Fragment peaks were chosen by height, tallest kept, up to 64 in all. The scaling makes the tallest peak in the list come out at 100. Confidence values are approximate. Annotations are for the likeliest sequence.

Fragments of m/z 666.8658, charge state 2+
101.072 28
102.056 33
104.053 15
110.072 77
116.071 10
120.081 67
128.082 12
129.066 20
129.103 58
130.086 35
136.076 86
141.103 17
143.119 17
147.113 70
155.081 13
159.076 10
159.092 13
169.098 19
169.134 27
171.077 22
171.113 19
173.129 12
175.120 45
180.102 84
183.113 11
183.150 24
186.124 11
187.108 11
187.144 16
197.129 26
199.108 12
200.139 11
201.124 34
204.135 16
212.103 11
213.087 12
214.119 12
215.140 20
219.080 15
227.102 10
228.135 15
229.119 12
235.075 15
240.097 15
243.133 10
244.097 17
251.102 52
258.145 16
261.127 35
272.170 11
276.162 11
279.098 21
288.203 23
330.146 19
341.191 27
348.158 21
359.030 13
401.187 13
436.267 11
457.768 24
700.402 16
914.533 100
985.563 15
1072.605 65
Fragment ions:
  175.120 y1 +R
  288.203 y2 +L
  914.533 y7
  457.768 y7++
  985.563 y8 +A
  1072.605 y9 +S
  261.127 b2 +IM[Oxidation]
  348.158 b3 +S
  197.129 b2-CH4SO
  330.146 b3-H2O
  401.187 b4-H2O
  102.056 E immonium
  104.053 M immonium
Suggested sequence: IM[Oxidation]SAPLTK[Carboxymethyl]ELR
ID confidence: low, 60%

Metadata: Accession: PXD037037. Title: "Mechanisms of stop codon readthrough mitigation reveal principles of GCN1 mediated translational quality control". Species in the dataset: Caenorhabditis elegans and Homo sapiens. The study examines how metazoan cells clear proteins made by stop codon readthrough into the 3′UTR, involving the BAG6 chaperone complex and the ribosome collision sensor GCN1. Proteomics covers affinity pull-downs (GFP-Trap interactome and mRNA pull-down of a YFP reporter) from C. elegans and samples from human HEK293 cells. Proteolysis was carried out with trypsin. Instrument and fragmentation method: Q Exactive HF, HCD.